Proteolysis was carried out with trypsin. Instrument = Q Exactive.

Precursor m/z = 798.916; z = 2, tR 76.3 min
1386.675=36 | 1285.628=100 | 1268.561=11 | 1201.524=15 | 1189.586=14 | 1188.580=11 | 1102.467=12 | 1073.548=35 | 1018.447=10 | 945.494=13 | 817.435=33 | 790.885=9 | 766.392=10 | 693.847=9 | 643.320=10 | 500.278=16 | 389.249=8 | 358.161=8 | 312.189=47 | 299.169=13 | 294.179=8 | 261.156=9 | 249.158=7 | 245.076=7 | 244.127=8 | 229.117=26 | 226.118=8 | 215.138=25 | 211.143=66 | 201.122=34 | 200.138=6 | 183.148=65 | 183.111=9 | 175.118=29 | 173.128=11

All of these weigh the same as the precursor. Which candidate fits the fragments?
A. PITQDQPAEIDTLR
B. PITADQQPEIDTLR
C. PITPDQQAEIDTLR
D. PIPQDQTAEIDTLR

C = PITPDQQAEIDTLR. Ion types: b and y; matched: 9 for A, 8 for B, 12 for C and 6 for D.

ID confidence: 99%
Fragment ions:
mz,ion
175.12,y1
389.25,y3
817.44,y7
945.49,y8
1073.55,y9
1188.58,y10
1285.63,y11
643.32,y11 2+
1386.68,y12
693.85,y12 2+
211.14,b2
312.19,b3
294.18,b3-H2O
183.15,a2
201.12,internal ID-CO
215.14,internal IT
229.12,internal ID
358.16,internal EID
1189.59,y10 isotope